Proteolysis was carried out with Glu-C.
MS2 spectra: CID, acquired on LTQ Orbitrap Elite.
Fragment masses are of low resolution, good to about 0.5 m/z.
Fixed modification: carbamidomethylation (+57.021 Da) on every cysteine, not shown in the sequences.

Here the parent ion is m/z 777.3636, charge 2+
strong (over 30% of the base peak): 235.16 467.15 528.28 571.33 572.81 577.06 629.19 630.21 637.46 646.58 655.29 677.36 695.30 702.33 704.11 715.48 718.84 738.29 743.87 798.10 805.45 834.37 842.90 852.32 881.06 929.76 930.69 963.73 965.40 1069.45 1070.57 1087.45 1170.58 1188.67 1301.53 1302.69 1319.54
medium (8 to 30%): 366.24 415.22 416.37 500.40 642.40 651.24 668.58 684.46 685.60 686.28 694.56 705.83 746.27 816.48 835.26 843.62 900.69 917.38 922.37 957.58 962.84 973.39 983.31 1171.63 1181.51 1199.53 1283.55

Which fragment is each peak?
235.16 is y2; 366.24 is y3; 467.15 is y4; 571.33 is b5; 702.33 is b6; 738.29 is y7; 816.48 is b7; 852.32 is y8; 917.38 is b8; 983.31 is y9; 1069.45 is b10-18; 1070.57 is b10-18+i; 1087.45 is b10; 1170.58 is b11-18; 1171.63 is b11-18+i; 1181.51 is y11-18; 1188.67 is b11; 1199.53 is y11; 1319.54 is b12

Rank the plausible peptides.
- LLQTDMNTGLTMSE, 0.99

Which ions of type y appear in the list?
y2, y3, y4, y7, y8, y9 and y11.

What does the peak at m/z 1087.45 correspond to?
The peak at m/z 1087.45 belongs to b10, i.e. the first 10 residues (LLQTDMNTGL), charge 1+.